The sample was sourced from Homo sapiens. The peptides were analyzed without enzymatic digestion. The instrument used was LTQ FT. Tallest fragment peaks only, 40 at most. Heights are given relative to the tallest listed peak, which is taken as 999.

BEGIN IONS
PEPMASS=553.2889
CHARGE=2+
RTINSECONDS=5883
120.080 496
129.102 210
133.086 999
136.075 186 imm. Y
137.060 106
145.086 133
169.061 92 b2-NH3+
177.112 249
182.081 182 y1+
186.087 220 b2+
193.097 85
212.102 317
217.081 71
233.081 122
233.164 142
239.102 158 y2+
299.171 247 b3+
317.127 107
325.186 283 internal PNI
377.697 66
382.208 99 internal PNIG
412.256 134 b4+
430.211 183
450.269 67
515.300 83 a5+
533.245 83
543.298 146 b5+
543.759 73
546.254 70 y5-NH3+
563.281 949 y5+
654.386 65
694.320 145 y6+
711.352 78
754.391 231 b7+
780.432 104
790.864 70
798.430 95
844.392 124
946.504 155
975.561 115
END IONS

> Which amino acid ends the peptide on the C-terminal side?
Y, that is, tyrosine.

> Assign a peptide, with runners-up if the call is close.
GQILMPNIGY
Confidence: high